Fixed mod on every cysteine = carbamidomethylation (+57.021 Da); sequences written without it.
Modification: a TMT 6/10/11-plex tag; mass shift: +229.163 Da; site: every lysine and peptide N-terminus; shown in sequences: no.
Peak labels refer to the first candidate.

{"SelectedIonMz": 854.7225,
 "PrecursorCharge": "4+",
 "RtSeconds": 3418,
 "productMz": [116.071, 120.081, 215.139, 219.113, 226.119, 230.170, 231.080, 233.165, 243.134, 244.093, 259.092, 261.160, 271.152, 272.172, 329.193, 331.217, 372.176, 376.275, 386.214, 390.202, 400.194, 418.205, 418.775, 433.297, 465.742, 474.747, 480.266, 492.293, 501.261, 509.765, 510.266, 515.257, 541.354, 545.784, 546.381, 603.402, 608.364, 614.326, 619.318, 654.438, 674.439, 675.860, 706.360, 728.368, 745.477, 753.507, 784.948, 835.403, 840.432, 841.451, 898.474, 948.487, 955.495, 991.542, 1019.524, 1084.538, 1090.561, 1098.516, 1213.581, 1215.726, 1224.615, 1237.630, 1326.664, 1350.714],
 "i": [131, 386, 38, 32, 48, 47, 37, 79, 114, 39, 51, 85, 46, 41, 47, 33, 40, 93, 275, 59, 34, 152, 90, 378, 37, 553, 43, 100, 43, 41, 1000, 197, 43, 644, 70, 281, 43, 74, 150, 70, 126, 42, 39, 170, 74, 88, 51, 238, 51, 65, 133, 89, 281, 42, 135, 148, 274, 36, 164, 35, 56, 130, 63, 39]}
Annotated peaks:
376.275,y1 +K
433.297,y2 +G
546.381,y3 +L
603.402,y4 +G
674.439,y5 +A
745.477,y6 +A
331.217,b1 +T
541.354,b3 +PI
654.438,b4 +I
753.507,b5 +V
1215.726,b9
244.093,int. DGA
120.081,Imm-F
230.170,whole tag
Sequence: TPIIVTM[+15.9949]LTGPQAVDQALFGEDGAAAGLGK, probability 90%
Mods: oxidation on M7
Formula: C146[13C]8H253N35[15N]2O47S
Bonds covered: 11 of 29
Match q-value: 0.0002
Probably mixed in: YSPEELAAFLEEGGLNVEGGRP (3+, m/z 855.10): y1 116.071, y2 272.172, y3 329.193, y4 386.214, b2 480.266, y5 515.257, y6 614.326, b4 706.360, y7 728.368, b5 835.403, y8 841.451, y9 898.474, b6 948.487, y10 955.495, b7 1019.524, y11 1084.538, b8 1090.561, y12 1213.581, b9 1237.630, y13 1326.664, b10 1350.714

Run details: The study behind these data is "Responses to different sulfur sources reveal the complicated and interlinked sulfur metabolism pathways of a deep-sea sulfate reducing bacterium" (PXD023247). In terms of species, the sample is from Oceanidesulfovibrio marinus. Experimental condition: run type: fraction series; strain: CS1; material: cells. Digested with trypsin. Instrument: Q Exactive Plus (fragmentation by HCD).